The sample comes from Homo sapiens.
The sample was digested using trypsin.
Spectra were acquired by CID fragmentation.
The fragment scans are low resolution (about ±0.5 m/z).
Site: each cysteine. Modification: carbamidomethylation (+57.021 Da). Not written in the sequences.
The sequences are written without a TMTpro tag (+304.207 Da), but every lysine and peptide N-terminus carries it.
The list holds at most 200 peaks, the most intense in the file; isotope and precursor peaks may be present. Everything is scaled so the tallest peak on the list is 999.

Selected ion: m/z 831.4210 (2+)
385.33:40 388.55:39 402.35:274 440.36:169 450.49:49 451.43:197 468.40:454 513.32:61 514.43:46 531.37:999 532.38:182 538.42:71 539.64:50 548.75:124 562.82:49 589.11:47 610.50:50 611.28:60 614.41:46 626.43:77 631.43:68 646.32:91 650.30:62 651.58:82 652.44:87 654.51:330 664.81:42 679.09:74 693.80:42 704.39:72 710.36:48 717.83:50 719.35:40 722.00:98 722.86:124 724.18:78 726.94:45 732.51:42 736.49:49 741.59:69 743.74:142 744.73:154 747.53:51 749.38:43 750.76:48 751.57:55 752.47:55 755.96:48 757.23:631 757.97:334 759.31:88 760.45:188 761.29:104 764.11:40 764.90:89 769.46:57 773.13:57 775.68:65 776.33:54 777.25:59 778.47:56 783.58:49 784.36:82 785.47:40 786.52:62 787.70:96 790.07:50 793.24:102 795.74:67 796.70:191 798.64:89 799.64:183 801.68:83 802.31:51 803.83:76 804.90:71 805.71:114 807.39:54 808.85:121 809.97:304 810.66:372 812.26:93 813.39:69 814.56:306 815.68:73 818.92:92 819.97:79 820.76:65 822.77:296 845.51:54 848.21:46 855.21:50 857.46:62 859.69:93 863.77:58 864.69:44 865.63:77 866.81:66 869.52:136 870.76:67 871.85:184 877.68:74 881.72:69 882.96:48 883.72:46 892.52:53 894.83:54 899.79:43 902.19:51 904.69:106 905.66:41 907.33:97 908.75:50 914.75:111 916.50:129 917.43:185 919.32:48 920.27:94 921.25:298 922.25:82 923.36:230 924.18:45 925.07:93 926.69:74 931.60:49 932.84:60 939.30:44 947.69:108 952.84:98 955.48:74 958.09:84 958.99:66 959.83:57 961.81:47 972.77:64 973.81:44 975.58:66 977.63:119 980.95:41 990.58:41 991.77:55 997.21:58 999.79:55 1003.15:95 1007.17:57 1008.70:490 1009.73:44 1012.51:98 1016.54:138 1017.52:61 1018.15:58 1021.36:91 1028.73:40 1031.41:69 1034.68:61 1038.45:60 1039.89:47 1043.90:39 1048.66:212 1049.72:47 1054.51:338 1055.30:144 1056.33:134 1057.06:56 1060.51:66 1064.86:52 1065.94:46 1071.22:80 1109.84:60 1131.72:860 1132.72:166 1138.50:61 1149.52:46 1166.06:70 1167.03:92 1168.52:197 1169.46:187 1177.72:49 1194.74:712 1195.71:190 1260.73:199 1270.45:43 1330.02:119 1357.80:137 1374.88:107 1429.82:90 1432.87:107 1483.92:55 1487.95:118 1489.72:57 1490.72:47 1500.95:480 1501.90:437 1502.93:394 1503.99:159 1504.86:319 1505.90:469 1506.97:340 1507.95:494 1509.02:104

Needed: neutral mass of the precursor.
Evaluating 2 × (m/z − 1.00728) gives 1660.827 Da.

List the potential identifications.
YWSQFDENIR - near certain, 99%

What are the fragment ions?
531.37 [y4+], 1131.72 [b6+], 1194.74 [y9+], 1008.70 [y8+], 468.40 [b1+], 654.51 [b2+], 822.77 [prec-H2O++], 402.35 [y3+], 1260.73 [b7+], 1195.71 [y9+ iso1], 532.38 [y4+ iso1], 440.36 [a1+], 1132.72 [b6+ iso1], 1357.80 [b8-NH3+], 869.52 [b4+], 1487.95 [b9+], 1374.88 [b8+], 646.32 [y5+], 741.59 [b3+], 1009.73 [y8+ iso1], 990.58 [y8-H2O+], 385.33 [y3-NH3+]

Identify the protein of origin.
E3 ubiquitin-protein ligase BRE1A (RNF20, Q5VTR2), residues 96 to 105.

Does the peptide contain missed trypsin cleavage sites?
None were missed.

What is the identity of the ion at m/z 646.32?
Assignment for m/z 646.32: y5+, i.e. the last 5 residues (DENIR), charge 1+.